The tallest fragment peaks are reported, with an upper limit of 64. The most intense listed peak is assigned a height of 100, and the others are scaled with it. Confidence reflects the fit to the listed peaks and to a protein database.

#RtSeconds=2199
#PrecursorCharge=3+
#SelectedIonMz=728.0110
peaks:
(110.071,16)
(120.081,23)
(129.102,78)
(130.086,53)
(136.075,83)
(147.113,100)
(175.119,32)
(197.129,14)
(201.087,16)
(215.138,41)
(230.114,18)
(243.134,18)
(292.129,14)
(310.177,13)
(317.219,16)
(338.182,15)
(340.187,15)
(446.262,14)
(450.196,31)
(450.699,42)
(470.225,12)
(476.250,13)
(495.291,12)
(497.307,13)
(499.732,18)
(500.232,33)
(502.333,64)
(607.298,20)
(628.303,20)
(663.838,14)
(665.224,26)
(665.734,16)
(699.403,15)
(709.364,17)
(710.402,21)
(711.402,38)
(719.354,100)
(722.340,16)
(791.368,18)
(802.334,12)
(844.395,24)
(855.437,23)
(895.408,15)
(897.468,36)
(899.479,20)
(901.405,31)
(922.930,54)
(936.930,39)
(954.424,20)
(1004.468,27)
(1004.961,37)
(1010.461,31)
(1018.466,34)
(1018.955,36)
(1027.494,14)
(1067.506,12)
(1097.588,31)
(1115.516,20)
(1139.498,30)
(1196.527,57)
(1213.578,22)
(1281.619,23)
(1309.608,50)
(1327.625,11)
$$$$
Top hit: AIDRGDYYLEGYRDNAYK
Confidence: 0.90
Lower-ranked matches: none in contention
Molecular formula: C97H140N26O32
Theoretical neutral mass: 2181.0127 Da
Matched intensity: 30%
Backbone bonds with an ion: 8 of 17
Neutral mass: 2181.011 Da
Order not fixed by the main ion series: A1-D6, E10-D14
Assigned peaks: y1-H2O 129.102 | y1-NH3 130.086 | imm Y 136.075 | y1 147.113 | y2 310.177 | b6 628.303 | precursor-NH3 3+ 722.340 | b7 791.368 | b14 2+ 844.395 | b15 2+ 901.405 | b16 2+ 936.930 | b8 954.424 | b17 2+ 1018.466 | b9 1067.506 | y9 1115.516

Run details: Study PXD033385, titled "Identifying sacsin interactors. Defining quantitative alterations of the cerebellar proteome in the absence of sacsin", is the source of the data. Species listed for the study: Homo sapiens and Mus musculus. Experimental condition: strain: C57BL/6; material: cerebellum; genotype: wild type; extract: whole tissue lysate (8 M urea); method: Orbitrap Exploris 480. Enzymatic digestion was performed using trypsin. The data were collected using HCD fragmentation.